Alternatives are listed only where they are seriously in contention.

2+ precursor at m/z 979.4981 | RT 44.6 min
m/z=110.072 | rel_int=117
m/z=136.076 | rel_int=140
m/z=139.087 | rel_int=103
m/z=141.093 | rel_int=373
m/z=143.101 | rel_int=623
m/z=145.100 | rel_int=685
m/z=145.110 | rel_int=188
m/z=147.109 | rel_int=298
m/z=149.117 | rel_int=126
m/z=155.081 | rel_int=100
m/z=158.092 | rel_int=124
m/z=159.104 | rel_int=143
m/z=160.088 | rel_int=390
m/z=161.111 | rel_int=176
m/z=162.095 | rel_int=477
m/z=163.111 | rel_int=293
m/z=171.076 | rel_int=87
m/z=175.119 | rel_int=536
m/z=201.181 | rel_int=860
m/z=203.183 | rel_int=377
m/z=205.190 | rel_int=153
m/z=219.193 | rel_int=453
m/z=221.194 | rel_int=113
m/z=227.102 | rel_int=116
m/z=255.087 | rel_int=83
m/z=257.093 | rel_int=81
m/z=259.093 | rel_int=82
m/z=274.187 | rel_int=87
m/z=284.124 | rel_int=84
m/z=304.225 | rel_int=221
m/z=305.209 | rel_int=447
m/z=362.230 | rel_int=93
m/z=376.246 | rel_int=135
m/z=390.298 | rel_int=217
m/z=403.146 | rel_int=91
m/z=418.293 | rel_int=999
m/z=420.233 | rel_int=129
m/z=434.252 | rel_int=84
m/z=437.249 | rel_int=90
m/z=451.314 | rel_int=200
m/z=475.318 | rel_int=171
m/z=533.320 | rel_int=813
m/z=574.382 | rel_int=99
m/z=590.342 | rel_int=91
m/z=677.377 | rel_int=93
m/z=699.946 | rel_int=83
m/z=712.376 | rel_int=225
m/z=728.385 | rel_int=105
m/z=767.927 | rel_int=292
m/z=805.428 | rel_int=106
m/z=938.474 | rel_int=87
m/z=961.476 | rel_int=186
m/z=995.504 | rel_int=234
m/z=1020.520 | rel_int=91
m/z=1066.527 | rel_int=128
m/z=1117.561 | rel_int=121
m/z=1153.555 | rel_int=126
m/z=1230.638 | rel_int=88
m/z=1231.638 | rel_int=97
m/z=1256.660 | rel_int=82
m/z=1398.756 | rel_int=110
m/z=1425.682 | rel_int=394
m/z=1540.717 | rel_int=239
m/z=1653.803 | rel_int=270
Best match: (itraq8)-IDGSQSAGPEFQYVR (0.99)
Theoretical neutral mass: 1956.9848 Da
Cleavages seen: 13 of 14
Protein match: Collagen alpha-3(VI) chain (COL6A3, P12111)
Species: Homo sapiens
Residues whose order the peaks leave open: F11-Q12
Assignments: Y immonium 136.076, y_1-NH3+ 158.092, y_1+ 175.119, y_2+ 274.187, int GPE 284.124, tag ion 305.209, a_1+ 390.298, b_1+ 418.293, y_3+ 437.249, b_2+ 533.320, b_3+ 590.342, b_4+ 677.377, y_5+ 712.376, b_5+ 805.428, y_7+ 938.474, y_8+ 995.504, b_8+ 1020.520, y_9+ 1066.527, b_9+ 1117.561, y_10+ 1153.555, y_13+ 1425.682, y_14+ 1540.717

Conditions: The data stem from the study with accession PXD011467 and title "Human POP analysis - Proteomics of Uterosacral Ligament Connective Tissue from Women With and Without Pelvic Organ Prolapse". Sampled organism(s): Homo sapiens. Conditions of this sample: material: uterosacral ligament connective tissue. Enzymatic digestion was performed using trypsin. Acquisition was done on Q Exactive.